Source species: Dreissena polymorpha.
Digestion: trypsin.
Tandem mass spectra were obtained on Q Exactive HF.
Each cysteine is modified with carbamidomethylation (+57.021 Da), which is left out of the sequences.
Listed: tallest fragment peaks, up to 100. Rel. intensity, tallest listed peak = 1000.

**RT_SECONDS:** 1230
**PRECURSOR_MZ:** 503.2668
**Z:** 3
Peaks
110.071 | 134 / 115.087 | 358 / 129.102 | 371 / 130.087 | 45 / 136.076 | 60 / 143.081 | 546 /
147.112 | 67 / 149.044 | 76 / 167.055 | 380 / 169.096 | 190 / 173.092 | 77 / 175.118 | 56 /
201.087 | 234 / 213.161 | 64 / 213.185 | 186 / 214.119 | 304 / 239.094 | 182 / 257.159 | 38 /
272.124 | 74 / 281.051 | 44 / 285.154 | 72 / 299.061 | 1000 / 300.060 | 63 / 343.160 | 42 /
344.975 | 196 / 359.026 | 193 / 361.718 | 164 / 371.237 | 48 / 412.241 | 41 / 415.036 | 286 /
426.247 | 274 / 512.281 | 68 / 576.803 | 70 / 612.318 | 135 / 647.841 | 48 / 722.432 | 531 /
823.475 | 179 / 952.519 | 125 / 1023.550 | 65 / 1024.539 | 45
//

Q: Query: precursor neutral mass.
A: In daltons, 1506.779, from (m/z − 1.00728) × 3.

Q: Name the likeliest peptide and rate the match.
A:
1) AAAAAEAETPAKPGPR 99%

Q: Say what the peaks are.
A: a2 at 115.087, b2 at 143.081, int. PA at 169.096, int. AE-CO at 173.092, y1 at 175.118, int. AE at 201.087, b3 at 214.119, a4 at 257.159, int. AAE at 272.124, b4 at 285.154, int. AAAE at 343.160, y7^2 at 361.718, y8^2 at 412.241, y4 at 426.247, y10^2 at 512.281, y11^2 at 576.803, y12^2 at 612.318, y13^2 at 647.841, y7 at 722.432, y8 at 823.475, y9 at 952.519, y10 at 1023.550

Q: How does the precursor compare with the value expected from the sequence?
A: m/z (calc) = 503.2670; error = -0.3 ppm.